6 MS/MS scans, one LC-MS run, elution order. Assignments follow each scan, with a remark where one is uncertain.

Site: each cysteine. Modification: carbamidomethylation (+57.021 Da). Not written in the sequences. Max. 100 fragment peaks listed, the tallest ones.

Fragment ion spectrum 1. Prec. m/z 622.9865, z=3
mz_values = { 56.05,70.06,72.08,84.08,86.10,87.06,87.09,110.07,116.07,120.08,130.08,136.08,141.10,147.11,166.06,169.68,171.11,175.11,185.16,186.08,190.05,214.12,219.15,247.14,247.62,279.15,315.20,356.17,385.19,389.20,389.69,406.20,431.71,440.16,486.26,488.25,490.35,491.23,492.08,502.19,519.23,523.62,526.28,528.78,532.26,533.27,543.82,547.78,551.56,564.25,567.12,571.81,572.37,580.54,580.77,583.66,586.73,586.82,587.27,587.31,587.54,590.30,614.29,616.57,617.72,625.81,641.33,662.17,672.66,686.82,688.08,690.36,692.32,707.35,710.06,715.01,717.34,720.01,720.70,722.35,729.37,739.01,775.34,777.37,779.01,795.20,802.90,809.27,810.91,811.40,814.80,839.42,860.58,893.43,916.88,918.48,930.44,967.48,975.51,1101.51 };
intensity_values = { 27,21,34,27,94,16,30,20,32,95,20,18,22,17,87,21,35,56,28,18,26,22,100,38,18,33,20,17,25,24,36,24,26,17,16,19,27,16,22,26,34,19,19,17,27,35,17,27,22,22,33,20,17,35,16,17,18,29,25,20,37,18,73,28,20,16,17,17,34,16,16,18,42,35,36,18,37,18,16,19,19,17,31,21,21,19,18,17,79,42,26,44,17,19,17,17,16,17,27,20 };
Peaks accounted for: -
Top hit: no reliable match

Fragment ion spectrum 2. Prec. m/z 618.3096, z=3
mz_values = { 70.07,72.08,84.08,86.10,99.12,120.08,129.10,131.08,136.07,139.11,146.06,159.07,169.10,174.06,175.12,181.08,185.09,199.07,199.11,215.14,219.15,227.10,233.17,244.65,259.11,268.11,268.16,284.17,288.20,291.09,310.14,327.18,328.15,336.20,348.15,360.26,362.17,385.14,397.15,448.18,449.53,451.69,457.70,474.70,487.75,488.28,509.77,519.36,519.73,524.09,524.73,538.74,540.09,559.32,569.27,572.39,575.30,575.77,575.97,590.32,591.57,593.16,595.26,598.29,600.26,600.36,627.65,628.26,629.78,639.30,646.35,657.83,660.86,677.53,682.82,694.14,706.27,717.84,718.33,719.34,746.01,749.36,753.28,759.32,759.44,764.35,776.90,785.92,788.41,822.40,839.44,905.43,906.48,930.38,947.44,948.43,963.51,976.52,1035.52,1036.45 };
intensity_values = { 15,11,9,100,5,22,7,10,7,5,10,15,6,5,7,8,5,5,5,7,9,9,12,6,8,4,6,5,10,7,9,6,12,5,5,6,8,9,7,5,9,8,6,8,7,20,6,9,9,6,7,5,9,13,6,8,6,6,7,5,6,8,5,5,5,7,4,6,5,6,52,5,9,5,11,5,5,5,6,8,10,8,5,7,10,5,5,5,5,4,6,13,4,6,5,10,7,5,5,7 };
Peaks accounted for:
72.08 → Imm-V
86.10 → Imm-L/I
120.08 → Imm-F
175.12 → y(1)
219.15 → a(2)
244.65 → y(4)++
288.20 → y(2)
362.17 → b(3)
488.28 → y(4)
538.74 → b(9)-H2O++
559.32 → y(5)
639.30 → b(11)-NH3++
646.35 → y(6)
759.32 → b(6)-NH3
759.44 → y(7)
930.38 → b(8)-NH3
947.44 → b(8)
963.51 → y(9)
Top hit: VFDK[Carbamyl]DQNGFISAAELR
Estimated confidence: fairly confident, 85%
Other contenders: something unlisted [doubtful, 15%]
Molecular formula: C81H125N23O27 | Precursor mass error: -2.5 ppm | Bond coverage: 9 of 15 | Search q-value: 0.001

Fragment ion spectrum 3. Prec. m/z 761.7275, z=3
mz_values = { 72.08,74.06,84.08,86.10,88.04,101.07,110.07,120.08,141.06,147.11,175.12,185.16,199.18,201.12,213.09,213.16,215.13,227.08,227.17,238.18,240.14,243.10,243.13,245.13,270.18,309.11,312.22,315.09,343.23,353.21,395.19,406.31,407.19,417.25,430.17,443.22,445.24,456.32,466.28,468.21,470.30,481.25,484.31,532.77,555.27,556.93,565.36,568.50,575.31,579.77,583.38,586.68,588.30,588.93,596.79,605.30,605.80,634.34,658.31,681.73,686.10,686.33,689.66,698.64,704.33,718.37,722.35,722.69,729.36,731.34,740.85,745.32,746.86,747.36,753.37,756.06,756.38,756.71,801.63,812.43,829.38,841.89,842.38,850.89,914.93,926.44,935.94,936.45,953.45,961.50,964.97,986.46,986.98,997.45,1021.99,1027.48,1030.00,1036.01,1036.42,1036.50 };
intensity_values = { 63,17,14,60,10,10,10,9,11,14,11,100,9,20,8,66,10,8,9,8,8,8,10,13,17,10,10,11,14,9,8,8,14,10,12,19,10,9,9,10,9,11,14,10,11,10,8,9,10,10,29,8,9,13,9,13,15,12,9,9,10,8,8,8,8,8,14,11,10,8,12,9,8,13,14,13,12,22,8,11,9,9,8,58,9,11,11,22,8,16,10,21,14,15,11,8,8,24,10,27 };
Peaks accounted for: -
Top hit: no peptide assigned

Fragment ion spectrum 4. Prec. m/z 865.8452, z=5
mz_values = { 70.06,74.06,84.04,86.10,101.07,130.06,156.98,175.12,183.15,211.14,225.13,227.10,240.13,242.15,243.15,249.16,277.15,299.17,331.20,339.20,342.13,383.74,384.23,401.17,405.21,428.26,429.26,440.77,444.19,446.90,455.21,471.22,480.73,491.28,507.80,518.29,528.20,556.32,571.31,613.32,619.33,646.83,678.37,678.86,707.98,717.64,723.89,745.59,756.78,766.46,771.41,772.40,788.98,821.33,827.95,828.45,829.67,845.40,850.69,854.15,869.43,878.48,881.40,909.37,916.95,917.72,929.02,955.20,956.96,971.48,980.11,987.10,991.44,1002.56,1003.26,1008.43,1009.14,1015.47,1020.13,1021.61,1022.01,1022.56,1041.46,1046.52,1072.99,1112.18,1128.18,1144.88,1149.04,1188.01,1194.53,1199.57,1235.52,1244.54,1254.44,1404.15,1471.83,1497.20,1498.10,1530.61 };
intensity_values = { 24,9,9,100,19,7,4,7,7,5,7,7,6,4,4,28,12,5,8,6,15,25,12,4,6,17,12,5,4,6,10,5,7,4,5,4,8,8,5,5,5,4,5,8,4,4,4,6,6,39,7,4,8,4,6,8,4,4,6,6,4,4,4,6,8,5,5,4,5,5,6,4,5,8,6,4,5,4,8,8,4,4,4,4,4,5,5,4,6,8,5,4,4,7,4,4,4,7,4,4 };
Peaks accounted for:
70.06 → Imm-P
74.06 → Imm-T
84.04 → Imm-E-H2O
86.10 → Imm-L/I
101.07 → Imm-Q
175.12 → y(1)
249.16 → a(2)
277.15 → b(2)
331.20 → y(3)
339.20 → int(PLQ)
383.74 → y(7)++
405.21 → int(YIQ)
428.26 → y(4)
518.29 → b(4)
556.32 → y(5)
619.33 → b(5)
678.37 → y(12)++
766.46 → y(7)
771.41 → y(13)++
827.95 → y(14)++
828.45 → y(14)++ isotope
878.48 → y(15)++
929.02 → y(16)++
Top hit: LYIQTLDPADEDKFDFDILDTTTIWPEDLIPLQPVGR, carrying a sodium ion in place of a proton (+21.982 Da) at an undetermined site
Estimated confidence: tentative, 40%
Other contenders: something unlisted [tentative, 60%]

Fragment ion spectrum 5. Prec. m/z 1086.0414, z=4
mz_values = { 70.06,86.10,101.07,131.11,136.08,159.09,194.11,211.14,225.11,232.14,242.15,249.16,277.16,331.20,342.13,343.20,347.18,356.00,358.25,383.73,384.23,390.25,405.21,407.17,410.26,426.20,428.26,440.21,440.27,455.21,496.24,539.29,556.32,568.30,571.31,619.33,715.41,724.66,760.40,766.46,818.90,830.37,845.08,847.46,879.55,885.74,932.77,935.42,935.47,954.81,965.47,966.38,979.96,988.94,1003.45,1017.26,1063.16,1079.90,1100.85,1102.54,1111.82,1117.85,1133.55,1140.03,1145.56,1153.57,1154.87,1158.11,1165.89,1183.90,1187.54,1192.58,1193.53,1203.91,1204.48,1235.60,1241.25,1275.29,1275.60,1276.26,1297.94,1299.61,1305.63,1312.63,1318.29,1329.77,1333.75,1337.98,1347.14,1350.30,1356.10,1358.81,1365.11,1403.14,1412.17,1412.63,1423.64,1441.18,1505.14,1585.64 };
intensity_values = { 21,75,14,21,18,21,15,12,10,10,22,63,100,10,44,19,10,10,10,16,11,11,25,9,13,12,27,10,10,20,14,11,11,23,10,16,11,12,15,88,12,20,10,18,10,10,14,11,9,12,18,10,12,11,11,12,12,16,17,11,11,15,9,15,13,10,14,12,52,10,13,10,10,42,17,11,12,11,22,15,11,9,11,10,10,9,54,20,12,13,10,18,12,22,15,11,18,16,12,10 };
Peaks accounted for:
70.06 → Imm-P
86.10 → Imm-L/I
136.08 → Imm-Y
232.14 → y(2)
249.16 → a(2)
277.16 → b(2)
342.13 → int(PED)
383.73 → y(7)++
390.25 → b(3)
428.26 → y(4)
440.27 → y(8)++
455.21 → int(PEDL)
539.29 → y(5)-NH3
556.32 → y(5)
568.30 → int(PEDLI)
619.33 → b(5)
715.41 → b(6)-NH3
760.40 → y(13)++
766.46 → y(7)
847.46 → b(7)
879.55 → y(8)
1158.11 → y(20)++
1203.91 → y(31)+++
1275.29 → y(33)+++
1333.75 → y(12)
1403.14 → b(24)-NH3++
Top hit: LYIQTLDPADEDKFDFDILDTTTIWPEDLIPLQPVGR, carrying a potassium ion in place of a proton (+37.956 Da) at an undetermined site
Estimated confidence: tentative, 40%
Other contenders: something unlisted [tentative, 60%]

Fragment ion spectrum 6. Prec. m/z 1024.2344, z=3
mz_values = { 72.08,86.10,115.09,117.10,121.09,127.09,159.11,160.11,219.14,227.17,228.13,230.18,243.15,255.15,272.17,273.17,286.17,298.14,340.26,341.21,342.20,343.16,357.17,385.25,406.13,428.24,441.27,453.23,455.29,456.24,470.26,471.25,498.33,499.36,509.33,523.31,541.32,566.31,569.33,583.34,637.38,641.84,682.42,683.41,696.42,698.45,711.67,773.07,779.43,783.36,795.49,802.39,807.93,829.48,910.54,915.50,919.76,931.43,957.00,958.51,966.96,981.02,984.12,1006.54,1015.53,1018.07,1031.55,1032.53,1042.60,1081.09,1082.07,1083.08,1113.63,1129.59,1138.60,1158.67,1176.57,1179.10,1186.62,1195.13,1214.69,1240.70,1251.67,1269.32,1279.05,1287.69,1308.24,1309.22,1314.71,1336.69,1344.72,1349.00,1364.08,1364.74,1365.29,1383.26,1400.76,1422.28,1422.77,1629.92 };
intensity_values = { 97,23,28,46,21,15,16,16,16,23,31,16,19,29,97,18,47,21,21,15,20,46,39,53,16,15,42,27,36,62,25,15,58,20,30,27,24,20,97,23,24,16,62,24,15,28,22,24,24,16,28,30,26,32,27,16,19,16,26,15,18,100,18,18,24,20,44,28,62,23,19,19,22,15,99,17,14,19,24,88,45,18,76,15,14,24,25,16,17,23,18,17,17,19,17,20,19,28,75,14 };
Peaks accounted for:
72.08 → Imm-V
86.10 → Imm-L/I
227.17 → int(LL)
228.13 → b(2)
255.15 → y(2)-NH3
272.17 → y(2)
341.21 → y(6)-NH3++
342.20 → int(DLL)
343.16 → b(3)
357.17 → int(QDL)
385.25 → y(3)
441.27 → int(LLDV)
455.29 → int(DLLL)
456.24 → b(4)
470.26 → int(QDLL)
498.33 → y(4)
569.33 → b(5)
682.42 → b(6)
698.45 → y(6)
795.49 → b(7)
829.48 → y(7)
910.54 → b(8)
981.02 → y(19)++
1031.55 → y(20)++
1042.60 → y(10)
1081.09 → y(21)++
1113.63 → y(11)
1129.59 → y(22)-H2O++
1138.60 → y(22)++
1186.62 → y(23)-NH3++
1195.13 → y(23)++
1214.69 → y(12)
1251.67 → y(24)++
1308.24 → y(25)++
1364.74 → y(26)++
1422.28 → y(27)++
1422.77 → y(27)++ isotope
Top hit: VQDLLLLDVTPLSQGLETAGGVMTVLIPR with a sodium ion in place of a proton (+21.982 Da) (unlocalised)
Estimated confidence: fairly confident, 90%

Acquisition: Source species: Morus alba. Morus alba cell suspension cultures were elicited with methyl-beta-cyclodextrin plus methyl jasmonate to study stilbene biosynthesis. Elicited and control cultures were sampled over a time course, and label-free proteomics was run at 24, 48 and 72 hours alongside RNA-seq used to reannotate the genome. Recorded for this sample: material: suspension culture cells; extract: total protein, phenol extraction, tryptic digest. The proteins underwent trypsin digestion. Spectra were acquired by CID fragmentation; the instrument was 6550 iFunnel Q-TOF LC/MS.